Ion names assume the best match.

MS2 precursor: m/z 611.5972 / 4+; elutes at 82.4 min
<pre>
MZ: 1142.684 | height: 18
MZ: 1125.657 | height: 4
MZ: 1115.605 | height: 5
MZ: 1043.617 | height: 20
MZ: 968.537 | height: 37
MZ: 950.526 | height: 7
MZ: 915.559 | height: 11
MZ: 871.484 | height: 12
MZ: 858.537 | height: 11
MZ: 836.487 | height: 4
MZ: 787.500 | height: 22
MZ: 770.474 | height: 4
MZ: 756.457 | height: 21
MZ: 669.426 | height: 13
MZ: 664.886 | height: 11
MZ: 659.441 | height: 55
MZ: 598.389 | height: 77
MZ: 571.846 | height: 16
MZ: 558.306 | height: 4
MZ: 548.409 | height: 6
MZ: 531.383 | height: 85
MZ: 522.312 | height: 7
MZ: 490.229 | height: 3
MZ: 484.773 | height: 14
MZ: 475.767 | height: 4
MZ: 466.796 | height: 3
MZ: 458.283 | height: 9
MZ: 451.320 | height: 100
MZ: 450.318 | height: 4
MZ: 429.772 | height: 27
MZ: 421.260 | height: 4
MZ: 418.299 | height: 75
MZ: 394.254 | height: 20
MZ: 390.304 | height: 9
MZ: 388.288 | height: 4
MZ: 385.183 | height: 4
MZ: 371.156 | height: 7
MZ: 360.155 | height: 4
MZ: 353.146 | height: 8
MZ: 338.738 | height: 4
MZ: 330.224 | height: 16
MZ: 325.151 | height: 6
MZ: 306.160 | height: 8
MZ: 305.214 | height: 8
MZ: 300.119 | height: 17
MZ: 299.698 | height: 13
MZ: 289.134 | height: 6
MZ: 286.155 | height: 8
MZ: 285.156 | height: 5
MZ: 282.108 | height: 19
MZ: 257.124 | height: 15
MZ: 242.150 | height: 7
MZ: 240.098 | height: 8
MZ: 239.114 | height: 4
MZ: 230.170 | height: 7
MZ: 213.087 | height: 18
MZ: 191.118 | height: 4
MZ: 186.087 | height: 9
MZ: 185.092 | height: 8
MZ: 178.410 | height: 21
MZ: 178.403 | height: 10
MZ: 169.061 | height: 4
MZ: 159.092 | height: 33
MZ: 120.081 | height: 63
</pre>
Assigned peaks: 451.320 y1 +K[TMTpro], 598.389 y2 +F, 299.698 y2^2, 669.426 y3 +A, 756.457 y4 +S, 871.484 y5 +D, 968.537 y6 +P, 484.773 y6^2, 1115.605 y7 +F, 558.306 y7^2, 418.299 b1 +[TMTpro]-I, 531.383 b2 +I, 659.441 b3 +Q, 787.500 b4 +Q, 858.537 b5 +A, 915.559 b6 +G, 1043.617 b7 +Q, 1142.684 b8 +V, 950.526 y6-H2O, 475.767 y6-H2O^2, 770.474 b4-NH3, 1125.657 b8-NH3, 390.304 a1, 185.092 internal PD-CO, 186.087 internal GQ, 213.087 internal PD, 242.150 internal IQ, 257.124 internal QQ, 282.108 internal PDS-H2O, 285.156 internal GQV, 286.155 internal VW, 300.119 internal PDS, 360.155 internal FPD, 371.156 internal PDSA, 385.183 internal QQAG, 120.081 immonium F, 159.092 immonium W, 305.214 tag ion
Proposed peptide: [TMTpro]-IIQQAGQVWFPDSAFK[TMTpro] (confident, 99%)
Mods: a TMTpro tag on the N-terminus and a TMTpro tag on K16
Elemental formula: C103[13C]14H177N23[15N]4O29
Calculated mass: 2442.3557 Da
Precursor error: +1.6 ppm
Share of listed intensity explained: 79%
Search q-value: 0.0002
From protein: Acetyl-CoA carboxylase 1 (ACACA, Q13085)
Location: 2010-2025
Taxon: Homo sapiens
Order taken from the database: none

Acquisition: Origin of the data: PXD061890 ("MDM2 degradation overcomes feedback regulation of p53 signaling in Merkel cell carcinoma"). Origin (species): Homo sapiens. The digest was prepared with trypsin. Fragmentation by HCD; spectra measured on Orbitrap Fusion Lumos.